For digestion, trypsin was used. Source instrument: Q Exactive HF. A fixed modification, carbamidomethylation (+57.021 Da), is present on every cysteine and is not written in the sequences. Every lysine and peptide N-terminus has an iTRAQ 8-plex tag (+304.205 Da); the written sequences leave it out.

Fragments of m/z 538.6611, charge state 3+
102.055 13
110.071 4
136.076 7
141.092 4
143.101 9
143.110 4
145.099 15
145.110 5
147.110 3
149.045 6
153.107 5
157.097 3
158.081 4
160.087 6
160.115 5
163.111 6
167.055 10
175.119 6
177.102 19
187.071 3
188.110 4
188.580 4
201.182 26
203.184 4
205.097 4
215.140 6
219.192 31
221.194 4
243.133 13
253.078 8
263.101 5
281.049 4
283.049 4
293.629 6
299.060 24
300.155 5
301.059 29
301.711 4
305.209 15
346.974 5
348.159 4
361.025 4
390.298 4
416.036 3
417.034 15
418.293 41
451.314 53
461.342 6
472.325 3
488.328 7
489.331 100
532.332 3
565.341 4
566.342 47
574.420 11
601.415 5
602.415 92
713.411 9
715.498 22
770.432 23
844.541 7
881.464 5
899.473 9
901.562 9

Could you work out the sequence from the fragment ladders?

Neutral precursor mass: 1612.961 Da, from m/z 538.6611 at charge 3+.

Here is the y series, read from the C-terminus and starting from water plus a proton (19.018):
y1 451.314: +432.296 = K(+304.21)
y2 566.342: +115.028 = D
y3 713.411: +147.069 = F
y4 770.432: +57.021 = G
y5 899.473: +129.041 = E
What is left from the last y ion to MH+: 714.50 = an unresolved gap

Reading the b ions from the N-terminus, with a proton (1.007) as the start:
b1 418.293: +417.286 = L/I with the terminal +304.21
b2 489.331: +71.038 = A
b3 602.415: +113.084 = L/I
b4 715.498: +113.083 = L/I
b5 844.541: +129.043 = E
b6 901.562: +57.021 = G
Subtracting water and the last b ion from MH+: 694.40 = an unresolved gap

Assigned peptide LAILEGFDK, theoretical mass 1612.965 Da. These steps cannot tell L from I.

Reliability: 0.99
Peak labels: [(102.055, "Imm-E"), (177.102, "internal GF-CO"), (187.071, "internal EG"), (205.097, "internal GF"), (243.133, "internal LE"), (263.101, "internal FD"), (300.155, "internal LEG"), (305.209, "tag ion"), (390.298, "a1"), (418.293, "b1"), (451.314, "y1"), (489.331, "b2"), (566.342, "y2"), (574.420, "a3"), (602.415, "b3"), (713.411, "y3"), (715.498, "b4"), (770.432, "y4"), (844.541, "b5"), (881.464, "y5-H2O"), (899.473, "y5"), (901.562, "b6")]